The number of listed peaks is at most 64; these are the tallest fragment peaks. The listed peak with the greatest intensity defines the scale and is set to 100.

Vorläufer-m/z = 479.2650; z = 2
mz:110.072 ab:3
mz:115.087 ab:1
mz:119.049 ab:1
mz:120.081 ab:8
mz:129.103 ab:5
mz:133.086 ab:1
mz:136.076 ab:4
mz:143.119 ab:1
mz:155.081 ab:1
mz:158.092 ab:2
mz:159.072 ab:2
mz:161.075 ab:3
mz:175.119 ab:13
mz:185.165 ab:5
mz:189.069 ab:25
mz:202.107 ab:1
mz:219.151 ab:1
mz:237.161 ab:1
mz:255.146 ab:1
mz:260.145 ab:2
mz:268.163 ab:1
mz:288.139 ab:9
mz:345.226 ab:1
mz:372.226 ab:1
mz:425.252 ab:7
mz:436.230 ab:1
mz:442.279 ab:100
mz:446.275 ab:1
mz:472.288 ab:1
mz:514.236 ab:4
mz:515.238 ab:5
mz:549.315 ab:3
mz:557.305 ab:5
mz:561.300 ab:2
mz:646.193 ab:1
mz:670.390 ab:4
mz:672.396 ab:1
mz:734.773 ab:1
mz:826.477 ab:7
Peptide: MGVIDPGLR (confident)
Modified residues: none
Theoretical neutral mass: 956.5113 Da
Precursor error: +4.3 ppm
Explained intensity: 75%
Bonds covered: 7 of 8
Order not shown by the fragments: G7-L8
Marked peaks:
155.081: int PG
158.092: y1-NH3+
161.075: a2+
175.119: y1+
189.069: b2+
260.145: a3+
288.139: b3+
345.226: y3+
425.252: y4-NH3+
442.279: y4+
557.305: y5+
670.390: y6+
826.477: y8+

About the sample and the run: The sample derives from Pyrococcus furiosus. Peptides were produced with trypsin as the protease. Measurements were performed with Q Exactive HF as the instrument.